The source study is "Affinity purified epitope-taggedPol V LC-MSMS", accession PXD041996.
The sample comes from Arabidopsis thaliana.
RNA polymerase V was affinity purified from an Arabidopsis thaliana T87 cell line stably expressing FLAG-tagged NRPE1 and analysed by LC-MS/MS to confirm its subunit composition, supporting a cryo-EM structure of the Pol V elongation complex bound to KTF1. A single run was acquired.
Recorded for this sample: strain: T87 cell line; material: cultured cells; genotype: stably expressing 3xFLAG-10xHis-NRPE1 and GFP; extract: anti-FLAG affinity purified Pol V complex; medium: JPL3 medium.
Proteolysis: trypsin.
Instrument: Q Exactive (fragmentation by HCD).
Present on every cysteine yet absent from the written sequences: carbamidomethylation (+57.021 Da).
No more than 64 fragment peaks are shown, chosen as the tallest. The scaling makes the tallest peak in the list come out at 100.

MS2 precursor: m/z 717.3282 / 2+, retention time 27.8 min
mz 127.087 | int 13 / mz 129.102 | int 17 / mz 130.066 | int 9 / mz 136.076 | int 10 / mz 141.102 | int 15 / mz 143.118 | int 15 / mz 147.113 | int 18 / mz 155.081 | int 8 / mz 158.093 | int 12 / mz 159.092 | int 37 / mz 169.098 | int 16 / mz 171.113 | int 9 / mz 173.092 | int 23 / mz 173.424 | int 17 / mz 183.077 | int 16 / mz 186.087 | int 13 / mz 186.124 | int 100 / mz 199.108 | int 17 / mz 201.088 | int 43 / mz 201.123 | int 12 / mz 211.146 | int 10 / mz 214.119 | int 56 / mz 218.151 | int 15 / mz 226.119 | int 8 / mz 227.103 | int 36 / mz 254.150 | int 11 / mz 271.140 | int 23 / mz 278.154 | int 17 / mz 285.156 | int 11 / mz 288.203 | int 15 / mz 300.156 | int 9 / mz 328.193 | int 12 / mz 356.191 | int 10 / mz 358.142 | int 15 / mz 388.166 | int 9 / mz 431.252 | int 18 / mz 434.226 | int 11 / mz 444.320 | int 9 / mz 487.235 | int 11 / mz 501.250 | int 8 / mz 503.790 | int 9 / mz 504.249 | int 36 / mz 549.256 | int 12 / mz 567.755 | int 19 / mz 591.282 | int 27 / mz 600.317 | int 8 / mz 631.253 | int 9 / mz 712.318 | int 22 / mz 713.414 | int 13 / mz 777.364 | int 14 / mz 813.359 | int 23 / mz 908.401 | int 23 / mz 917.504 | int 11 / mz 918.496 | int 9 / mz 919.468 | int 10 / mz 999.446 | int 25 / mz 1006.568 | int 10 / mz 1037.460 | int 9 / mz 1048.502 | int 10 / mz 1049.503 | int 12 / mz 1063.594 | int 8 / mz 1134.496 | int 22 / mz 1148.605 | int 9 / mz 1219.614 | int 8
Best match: EAVPEMWSPEMK
Chance of being right: 0.99
Alternative assignments: nothing close
Calculated monoisotopic mass: 1432.6367 Da | Error: +3.6 ppm | Share of listed intensity explained: 32% | Backbone bonds with an ion: 9 of 11 | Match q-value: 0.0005 | Measured neutral mass: 1432.642 Da | Order not shown by the fragments: E1-A2, P9-E10
Fragment matches:
129.102,y1-H2O
147.113,y1
159.092,imm. W
173.092,a2
183.077,b2-H2O
201.088,b2
278.154,y2
300.156,b3
358.142,PEM internal
504.249,y4
567.755,y9^2
591.282,y5
631.253,PEMWS internal
777.364,y6
908.401,y7
1037.460,y8
1134.496,y9